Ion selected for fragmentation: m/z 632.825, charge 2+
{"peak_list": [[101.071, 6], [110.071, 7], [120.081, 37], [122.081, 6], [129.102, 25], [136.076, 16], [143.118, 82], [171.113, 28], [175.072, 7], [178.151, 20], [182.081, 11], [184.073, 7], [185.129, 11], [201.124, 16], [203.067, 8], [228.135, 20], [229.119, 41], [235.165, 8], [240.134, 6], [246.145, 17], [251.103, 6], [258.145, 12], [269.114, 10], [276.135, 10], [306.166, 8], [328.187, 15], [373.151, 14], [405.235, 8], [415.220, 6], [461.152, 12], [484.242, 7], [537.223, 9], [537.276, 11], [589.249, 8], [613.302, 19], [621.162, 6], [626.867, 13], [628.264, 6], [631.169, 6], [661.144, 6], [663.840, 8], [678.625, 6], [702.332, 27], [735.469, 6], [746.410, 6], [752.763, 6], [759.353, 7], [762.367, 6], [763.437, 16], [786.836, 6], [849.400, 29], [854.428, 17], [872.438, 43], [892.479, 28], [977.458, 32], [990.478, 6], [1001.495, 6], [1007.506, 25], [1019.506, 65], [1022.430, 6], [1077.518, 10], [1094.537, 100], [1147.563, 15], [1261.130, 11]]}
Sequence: GLSDEEKLFQV (prob. 0.99)
Mods: none
Calculated mass: 1263.6347 Da
Backbone bonds with an ion: 8 of 10
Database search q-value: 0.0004
Order not shown by the fragments: G1-L2, E6-K7
Identified fragments: 246.145 y2; 763.437 y6; 892.479 y7; 1007.506 y8; 1094.537 y9; 171.113 b2; 258.145 b3; 759.353 b7; 872.438 b8; 1019.506 b9; 1147.563 b10; 228.135 y2-H2O; 229.119 y2-NH3; 746.410 y6-NH3; 990.478 y8-NH3; 1077.518 y9-NH3; 240.134 b3-H2O; 854.428 b8-H2O; 1001.495 b9-H2O; 143.118 a2; 175.072 internal-SD-CO; 201.124 internal-LS; 203.067 internal-SD; 276.135 internal-FQ; 461.152 internal-SDEE; 101.071 immonium Q; 120.081 immonium F

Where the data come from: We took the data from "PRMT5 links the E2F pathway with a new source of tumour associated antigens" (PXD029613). This sample is of Homo sapiens origin. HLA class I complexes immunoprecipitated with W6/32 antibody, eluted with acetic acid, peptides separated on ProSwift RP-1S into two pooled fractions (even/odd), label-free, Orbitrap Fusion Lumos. Sample conditions: strain: HCT116; material: colon cancer cells. Digestion: none; peptides measured without protease treatment. The experiment used Orbitrap Fusion Lumos as its mass spectrometer.